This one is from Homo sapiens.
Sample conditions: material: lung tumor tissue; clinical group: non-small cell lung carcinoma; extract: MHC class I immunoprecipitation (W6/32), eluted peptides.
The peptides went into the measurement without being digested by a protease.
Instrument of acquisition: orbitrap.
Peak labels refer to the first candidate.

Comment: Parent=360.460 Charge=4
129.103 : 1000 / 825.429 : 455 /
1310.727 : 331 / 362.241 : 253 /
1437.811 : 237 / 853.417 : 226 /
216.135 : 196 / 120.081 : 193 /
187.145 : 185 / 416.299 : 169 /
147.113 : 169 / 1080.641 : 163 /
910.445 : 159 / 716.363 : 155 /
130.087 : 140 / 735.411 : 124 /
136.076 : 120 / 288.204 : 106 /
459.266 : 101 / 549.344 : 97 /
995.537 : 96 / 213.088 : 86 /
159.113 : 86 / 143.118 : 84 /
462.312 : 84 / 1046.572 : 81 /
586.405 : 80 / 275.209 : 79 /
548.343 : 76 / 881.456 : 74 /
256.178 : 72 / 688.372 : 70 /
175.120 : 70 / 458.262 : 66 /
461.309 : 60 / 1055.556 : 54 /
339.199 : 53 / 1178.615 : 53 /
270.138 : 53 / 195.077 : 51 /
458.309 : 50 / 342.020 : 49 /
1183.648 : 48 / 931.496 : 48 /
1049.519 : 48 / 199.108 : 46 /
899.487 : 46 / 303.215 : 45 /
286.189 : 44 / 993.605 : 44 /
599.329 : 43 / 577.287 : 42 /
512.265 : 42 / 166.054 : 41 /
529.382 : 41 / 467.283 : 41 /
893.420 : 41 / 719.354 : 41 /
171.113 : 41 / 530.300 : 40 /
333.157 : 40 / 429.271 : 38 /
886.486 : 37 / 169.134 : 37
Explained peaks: 147.113 is y1 | 303.215 is y2 | 416.299 is y3 | 529.382 is y4 | 586.405 is y5 | 362.241 is y6^2 | 993.605 is y8 | 1080.641 is y9 | 1183.648 is y10 | 256.178 is b2 | 716.363 is b6 | 853.417 is b7 | 910.445 is b8 | 512.265 is b9^2 | 129.103 is y1-H2O | 130.087 is y1-NH3 | 286.189 is y2-NH3 | 893.420 is b8-NH3 | 688.372 is a6 | 825.429 is a7
Peptide call: RVCSNRHGLIRK (firm)
Modified residues: none
Theoretical neutral mass: 1437.8099 Da
Explained intensity: 49%
Cleavages seen: 9 of 11
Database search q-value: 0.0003